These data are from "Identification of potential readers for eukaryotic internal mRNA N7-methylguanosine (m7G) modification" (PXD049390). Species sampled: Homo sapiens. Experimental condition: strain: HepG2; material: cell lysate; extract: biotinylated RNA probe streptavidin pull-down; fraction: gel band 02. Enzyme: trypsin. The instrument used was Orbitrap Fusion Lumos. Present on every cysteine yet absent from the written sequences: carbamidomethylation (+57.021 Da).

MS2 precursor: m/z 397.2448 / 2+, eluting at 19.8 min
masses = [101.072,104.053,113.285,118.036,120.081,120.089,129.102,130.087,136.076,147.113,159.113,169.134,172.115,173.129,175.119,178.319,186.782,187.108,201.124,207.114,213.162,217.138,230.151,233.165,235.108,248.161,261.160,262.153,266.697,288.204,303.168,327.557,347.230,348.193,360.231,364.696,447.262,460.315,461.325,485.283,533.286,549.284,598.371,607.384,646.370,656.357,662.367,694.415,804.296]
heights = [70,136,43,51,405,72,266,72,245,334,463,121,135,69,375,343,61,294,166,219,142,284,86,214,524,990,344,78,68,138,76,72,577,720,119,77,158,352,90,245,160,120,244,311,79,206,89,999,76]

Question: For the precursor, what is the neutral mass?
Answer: 792.475 Da, from (m/z − 1.00728) × 2.

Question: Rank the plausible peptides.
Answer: VSFLVTK [99%]

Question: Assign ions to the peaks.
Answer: 120.081 [imm F]; 129.102 [y1-H2O]; 130.087 [y1-NH3]; 147.113 [y1]; 159.113 [a2]; 173.129 [internal VT-CO]; 187.108 [b2]; 201.124 [internal VT]; 207.114 [internal SF-CO]; 213.162 [internal LV]; 230.151 [y2-H2O]; 233.165 [internal FL-CO]; 235.108 [internal SF]; 248.161 [y2]; 261.160 [internal FL]; 347.230 [y3]; 348.193 [internal SFL]; 360.231 [internal FLV]; 447.262 [b4]; 460.315 [y4]; 607.384 [y5]; 694.415 [y6]

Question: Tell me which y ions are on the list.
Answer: y1, y2, y3, y4, y5 and y6.

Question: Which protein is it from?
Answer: Cytosolic carboxypeptidase 1 (AGTPBP1, Q9UPW5), residues 102 to 108.

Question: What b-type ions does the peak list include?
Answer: b2 and b4.